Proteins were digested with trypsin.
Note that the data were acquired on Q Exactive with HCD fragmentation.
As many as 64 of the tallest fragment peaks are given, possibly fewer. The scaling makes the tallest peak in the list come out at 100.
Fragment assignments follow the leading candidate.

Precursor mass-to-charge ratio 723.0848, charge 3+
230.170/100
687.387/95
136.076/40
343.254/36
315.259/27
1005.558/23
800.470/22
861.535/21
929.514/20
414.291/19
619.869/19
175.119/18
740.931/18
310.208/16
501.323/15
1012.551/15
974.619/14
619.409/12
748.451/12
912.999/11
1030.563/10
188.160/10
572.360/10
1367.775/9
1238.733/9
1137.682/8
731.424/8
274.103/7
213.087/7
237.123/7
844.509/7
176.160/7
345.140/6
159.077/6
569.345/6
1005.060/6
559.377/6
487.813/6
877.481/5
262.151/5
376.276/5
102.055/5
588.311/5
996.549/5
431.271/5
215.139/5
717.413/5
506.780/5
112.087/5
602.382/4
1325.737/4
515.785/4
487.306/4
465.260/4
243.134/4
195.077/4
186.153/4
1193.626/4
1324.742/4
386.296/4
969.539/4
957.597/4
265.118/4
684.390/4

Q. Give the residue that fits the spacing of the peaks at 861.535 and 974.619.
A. The difference is 113.084, which corresponds to leucine or isoleucine (L/I), residue mass 113.084.

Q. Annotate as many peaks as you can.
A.
m/z 175.119: y1 +R
m/z 262.151: y2 +S
m/z 619.409: y3 +K[TMT6plex]
m/z 310.208: y3^2
m/z 748.451: y4 +E
m/z 861.535: y5 +L
m/z 431.271: y5^2
m/z 974.619: y6 +L
m/z 487.813: y6^2
m/z 1137.682: y7 +Y
m/z 569.345: y7^2
m/z 1238.733: y8 +T
m/z 619.869: y8^2
m/z 1367.775: y9 +E
m/z 684.390: y9^2
m/z 740.931: y10^2 +I
m/z 877.481: y13^2 +SAD
m/z 912.999: y14^2 +A
m/z 343.254: b1 +[TMT6plex]-L
m/z 414.291: b2 +A
m/z 501.323: b3 +S
m/z 572.360: b4 +A
m/z 687.387: b5 +D
m/z 800.470: b6 +I
m/z 929.514: b7 +E
m/z 1030.563: b8 +T
m/z 1193.626: b9 +Y
m/z 602.382: y3-17
m/z 731.424: y4-17
m/z 844.509: y5-17
m/z 957.597: y6-17
m/z 1012.551: b8-18
m/z 315.259: a1
m/z 386.296: a2
m/z 717.413: p-17^3
m/z 159.077: AS internal
m/z 215.139: IE-28 internal
m/z 237.123: TY-28 internal
m/z 243.134: IE internal
m/z 265.118: TY internal
m/z 274.103: SAD internal
m/z 345.140: ASAD internal
m/z 487.306: EK[TMT6plex] internal
m/z 102.055: imm E
m/z 112.087: imm R-17
m/z 136.076: imm Y
m/z 230.170: tag ion

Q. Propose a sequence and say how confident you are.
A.
  [TMT6plex]-LASADIETYLLEK[TMT6plex]SR: confident

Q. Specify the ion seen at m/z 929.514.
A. The peak at m/z 929.514 comes from b7, that is, the first 7 residues (LASADIE), charge 1+.

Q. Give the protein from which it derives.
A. Myosin-2 (Myh2, G3UW82), residues 261 to 275; it is shared, with other genes numbering 7.

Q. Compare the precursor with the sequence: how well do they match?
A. Calc. m/z 723.0840, error +1.1 ppm.

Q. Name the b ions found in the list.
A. b1, b2, b3, b4, b5, b6, b7, b8 and b9.